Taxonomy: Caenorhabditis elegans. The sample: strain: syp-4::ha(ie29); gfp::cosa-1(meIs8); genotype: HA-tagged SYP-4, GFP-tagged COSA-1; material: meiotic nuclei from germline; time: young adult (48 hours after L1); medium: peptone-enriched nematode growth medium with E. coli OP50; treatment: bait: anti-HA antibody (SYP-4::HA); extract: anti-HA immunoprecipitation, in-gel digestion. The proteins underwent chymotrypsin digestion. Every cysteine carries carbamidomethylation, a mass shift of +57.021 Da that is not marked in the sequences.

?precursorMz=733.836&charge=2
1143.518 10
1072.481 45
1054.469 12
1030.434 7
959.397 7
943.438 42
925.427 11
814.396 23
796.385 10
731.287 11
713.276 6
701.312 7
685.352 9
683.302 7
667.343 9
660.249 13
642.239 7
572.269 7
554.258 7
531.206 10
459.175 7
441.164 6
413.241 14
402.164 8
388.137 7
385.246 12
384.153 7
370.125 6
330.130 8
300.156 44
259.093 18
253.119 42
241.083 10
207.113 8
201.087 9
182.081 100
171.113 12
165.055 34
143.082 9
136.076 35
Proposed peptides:
  IGEIGGSAEEEAAAY | high, 99%
Modifications: none
Chemical formula: C62H95N15O26
Cleavages seen: 10 of 14
Organism: Caenorhabditis elegans
Neutral mass: 1465.657 Da
Residues whose order the peaks leave open: I1-G2, G5-A8
Matched peaks:
136.076,immonium Y
143.082,int AA
171.113,b2
182.081,y1
201.087,int AE
241.083,int EE-H2O
253.119,y2
259.093,int EE
300.156,b3
330.130,int AEE
370.125,int EEE-H2O
385.246,a4
388.137,int EEE
413.241,b4
459.175,int AEEE
667.343,b8-H2O
685.352,b8
796.385,b9-H2O
814.396,b9
925.427,b10-H2O
943.438,b10
1054.469,b11-H2O
1072.481,b11
1143.518,b12